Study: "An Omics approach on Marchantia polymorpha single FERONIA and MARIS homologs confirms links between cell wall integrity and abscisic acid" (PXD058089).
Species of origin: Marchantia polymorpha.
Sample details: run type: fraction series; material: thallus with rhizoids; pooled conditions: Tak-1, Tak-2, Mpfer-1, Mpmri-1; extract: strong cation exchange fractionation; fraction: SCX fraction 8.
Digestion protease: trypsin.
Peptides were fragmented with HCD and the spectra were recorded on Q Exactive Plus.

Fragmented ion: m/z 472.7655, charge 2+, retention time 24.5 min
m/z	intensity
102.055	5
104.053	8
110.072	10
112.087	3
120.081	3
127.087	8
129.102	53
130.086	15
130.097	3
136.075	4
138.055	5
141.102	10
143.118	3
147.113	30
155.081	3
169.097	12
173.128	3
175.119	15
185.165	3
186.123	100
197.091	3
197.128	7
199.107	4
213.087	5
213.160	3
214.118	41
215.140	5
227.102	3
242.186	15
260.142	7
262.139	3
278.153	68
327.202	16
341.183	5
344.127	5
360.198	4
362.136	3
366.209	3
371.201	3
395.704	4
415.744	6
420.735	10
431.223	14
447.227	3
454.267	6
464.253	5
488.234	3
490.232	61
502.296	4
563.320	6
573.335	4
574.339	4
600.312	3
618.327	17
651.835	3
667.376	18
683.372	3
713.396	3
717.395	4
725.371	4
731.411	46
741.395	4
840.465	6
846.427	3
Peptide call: NVLKPDMK - 99%
Mods: none
Elemental formula: C41H73N11O12S
Precursor error: +0.4 ppm
Share of listed intensity explained: 74%
Cleavages seen: 6 of 7
Protein: NAD-dependent epimerase/dehydratase domain-containing protein (AXG93_3105s1010, A0A176WLD9)
Measured neutral mass: 943.516 Da
Order not shown by the fragments: P5-D6
Interpreted peaks:
102.055	5	?
104.053	8	Imm-M
110.072	10	?
112.087	3	?
120.081	3	?
127.087	8	?
129.102	53	y1-H2O
130.086	15	y1-NH3
130.097	3	?
136.075	4	?
138.055	5	?
141.102	10	?
143.118	3	?
147.113	30	y1
155.081	3	?
169.097	12	?
173.128	3	?
175.119	15	?
185.165	3	int(VL-CO)
186.123	100	a2
197.091	3	b2-NH3
197.128	7	?
199.107	4	?
213.087	5	int(PD)
213.160	3	int(VL)
214.118	41	b2
215.140	5	?
227.102	3	?
242.186	15	int(LK)
260.142	7	y2-H2O
262.139	3	?
278.153	68	y2
327.202	16	b3
341.183	5	int(KPD)
344.127	5	int(PDM)
360.198	4	?
362.136	3	?
366.209	3	y6^2
371.201	3	?
395.704	4	?
415.744	6	y7^2
420.735	10	?
431.223	14	?
447.227	3	?
454.267	6	int(LKPD)
464.253	5	parent-NH3^2
488.234	3	?
490.232	61	y4
502.296	4	?
563.320	6	?
573.335	4	?
574.339	4	?
600.312	3	y5-H2O
618.327	17	y5
651.835	3	?
667.376	18	b6
683.372	3	?
713.396	3	y6-H2O
717.395	4	?
725.371	4	?
731.411	46	y6
741.395	4	?
840.465	6	?
846.427	3	?